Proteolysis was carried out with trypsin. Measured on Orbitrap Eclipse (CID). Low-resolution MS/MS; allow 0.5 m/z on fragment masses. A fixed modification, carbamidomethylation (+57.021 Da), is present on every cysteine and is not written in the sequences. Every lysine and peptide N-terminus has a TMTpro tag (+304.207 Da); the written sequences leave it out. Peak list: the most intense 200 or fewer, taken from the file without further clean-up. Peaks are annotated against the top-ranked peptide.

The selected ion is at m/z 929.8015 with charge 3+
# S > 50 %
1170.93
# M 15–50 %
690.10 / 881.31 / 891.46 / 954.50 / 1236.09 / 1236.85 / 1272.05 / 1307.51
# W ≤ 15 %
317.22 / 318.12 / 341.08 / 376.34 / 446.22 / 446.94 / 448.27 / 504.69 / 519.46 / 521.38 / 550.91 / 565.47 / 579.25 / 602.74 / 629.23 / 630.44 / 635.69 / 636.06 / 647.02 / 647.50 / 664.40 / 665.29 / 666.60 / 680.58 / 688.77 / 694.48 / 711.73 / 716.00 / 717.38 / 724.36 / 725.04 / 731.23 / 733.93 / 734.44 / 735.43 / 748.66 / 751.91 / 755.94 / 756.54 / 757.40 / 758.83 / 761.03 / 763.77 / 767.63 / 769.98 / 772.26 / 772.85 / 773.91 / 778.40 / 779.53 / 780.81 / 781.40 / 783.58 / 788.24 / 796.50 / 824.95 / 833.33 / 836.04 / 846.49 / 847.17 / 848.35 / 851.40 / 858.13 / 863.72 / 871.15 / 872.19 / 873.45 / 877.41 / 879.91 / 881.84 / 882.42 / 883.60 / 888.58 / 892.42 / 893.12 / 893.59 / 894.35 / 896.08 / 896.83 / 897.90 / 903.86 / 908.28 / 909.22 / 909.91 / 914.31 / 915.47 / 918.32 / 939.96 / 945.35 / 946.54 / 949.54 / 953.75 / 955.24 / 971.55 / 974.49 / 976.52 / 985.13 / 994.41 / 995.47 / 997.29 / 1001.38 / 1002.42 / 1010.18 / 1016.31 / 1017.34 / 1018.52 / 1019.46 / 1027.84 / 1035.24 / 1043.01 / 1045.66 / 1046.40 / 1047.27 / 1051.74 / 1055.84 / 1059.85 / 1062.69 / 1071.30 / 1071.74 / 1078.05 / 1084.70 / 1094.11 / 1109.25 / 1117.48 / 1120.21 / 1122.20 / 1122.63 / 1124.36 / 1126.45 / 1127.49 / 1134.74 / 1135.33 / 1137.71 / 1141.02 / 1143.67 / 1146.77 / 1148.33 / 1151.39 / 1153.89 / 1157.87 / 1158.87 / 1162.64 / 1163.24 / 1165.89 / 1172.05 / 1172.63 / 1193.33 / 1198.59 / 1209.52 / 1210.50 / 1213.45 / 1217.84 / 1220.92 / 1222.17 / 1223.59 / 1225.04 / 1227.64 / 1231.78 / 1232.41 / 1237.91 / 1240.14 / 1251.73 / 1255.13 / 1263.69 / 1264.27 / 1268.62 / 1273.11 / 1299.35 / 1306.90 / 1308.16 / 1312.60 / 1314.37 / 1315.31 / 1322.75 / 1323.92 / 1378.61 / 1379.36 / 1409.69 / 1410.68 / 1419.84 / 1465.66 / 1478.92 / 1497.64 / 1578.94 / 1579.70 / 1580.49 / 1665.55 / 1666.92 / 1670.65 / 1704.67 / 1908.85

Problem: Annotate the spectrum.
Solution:
| m/z | ion |
|---|---|
| 317.22 | y3 +AAR |
| 448.27 | y4 +M |
| 519.46 | y5 +A |
| 734.44 | y7 +SQ |
| 881.31 | y8 +F |
| 994.41 | y9 +I |
| 1122.63 | y10 +Q |
| 1209.52 | y11 +S |
| 778.40 | b5 |
| 891.46 | b6 +L |
| 1378.61 | b10 |
| 690.10 | b10++ |
| 1578.94 | b12 +SI |
| 953.75 | b15++ +SQI |
| 1027.84 | b16++ +F |
| 1170.93 | b19++ +SQA |
| 1236.09 | b20++ +M |
| 1272.05 | b21++ +A |
| 1307.51 | b22++ +A |
| 976.52 | y9-H2O |
| 735.43 | y7 isotope |
| 779.53 | b5 isotope |
| 892.42 | b6 isotope |
| 995.47 | y9 isotope |
| 1210.50 | y11 isotope |

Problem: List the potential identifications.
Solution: ACGANLPENFSISQIFSQAMAAR (99%)